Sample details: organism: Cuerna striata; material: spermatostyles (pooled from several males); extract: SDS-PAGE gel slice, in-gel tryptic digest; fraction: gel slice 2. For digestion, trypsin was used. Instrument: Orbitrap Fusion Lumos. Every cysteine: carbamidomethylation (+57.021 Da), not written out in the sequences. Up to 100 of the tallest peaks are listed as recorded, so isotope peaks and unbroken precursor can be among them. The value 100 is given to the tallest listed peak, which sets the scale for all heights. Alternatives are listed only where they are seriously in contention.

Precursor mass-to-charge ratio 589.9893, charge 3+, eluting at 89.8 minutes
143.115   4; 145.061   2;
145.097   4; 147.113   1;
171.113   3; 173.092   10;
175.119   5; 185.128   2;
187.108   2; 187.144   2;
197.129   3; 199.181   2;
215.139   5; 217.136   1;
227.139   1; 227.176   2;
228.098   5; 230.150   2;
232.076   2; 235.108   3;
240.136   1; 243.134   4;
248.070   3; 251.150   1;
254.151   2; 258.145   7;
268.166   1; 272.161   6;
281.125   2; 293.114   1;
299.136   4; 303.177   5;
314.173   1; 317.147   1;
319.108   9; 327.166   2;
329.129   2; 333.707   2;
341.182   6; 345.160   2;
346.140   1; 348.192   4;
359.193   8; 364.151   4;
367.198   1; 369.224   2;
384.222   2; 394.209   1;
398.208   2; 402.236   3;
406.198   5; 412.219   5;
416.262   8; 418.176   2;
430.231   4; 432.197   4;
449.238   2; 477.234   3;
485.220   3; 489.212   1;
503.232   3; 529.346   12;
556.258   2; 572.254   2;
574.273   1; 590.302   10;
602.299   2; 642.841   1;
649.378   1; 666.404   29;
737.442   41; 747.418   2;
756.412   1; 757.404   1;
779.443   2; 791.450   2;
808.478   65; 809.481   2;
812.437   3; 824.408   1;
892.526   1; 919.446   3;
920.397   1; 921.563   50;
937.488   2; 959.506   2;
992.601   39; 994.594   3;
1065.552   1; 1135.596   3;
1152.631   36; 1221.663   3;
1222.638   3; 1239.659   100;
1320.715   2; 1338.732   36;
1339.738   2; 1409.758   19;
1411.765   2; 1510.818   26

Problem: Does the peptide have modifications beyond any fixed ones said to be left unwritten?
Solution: No.

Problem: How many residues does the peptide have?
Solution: A total of 17 residues.

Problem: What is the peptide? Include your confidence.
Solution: SGITAVSCALAAHLLQR
How sure: 0.99

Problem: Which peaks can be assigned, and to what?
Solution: 1239.66 y11+ | 808.48 y7+ | 921.56 y8+ | 737.44 y6+ | 992.60 y9+ | 1152.63 y10+ | 1338.73 y12+ | 666.40 y5+ | 1510.82 y14+ | 1409.76 y13+ | 529.35 y4+ | 173.09 TA internal | 319.11 SCA internal | 416.26 y3+ | 359.19 b4+ | 258.15 b3+ | 341.18 b4-H2O+ | 272.16 GIT internal | 303.18 y2+ | 215.14 IT internal | 412.22 b5-H2O+ | 175.12 y1+ | 430.23 b5+ | 145.10 TA-CO internal | 1221.66 y11-H2O+ | 248.07 SC internal | 1135.60 y10-NH3+ | 171.11 GI internal | 1222.64 y11-NH3+ | 197.13 IT-H2O internal | 402.24 a5+ | 187.11 VS internal | 187.14 IT-CO internal | 333.71 y5++ | 145.06 b2+ | 1339.74 y12+ M+1 | 254.15 GIT-H2O internal | 199.18 LL-CO internal | 809.48 y7+ M+1 | 230.15 a3+ | 418.18 AVSC internal | 345.16 CAL internal | 232.08 CA internal | 1320.72 y12-H2O+ | 791.45 y7-NH3+ | 369.22 y6++ | 227.18 LL internal | 185.13 AL internal | 251.15 HL internal | 240.14 b3-H2O+ | 649.38 y5-NH3+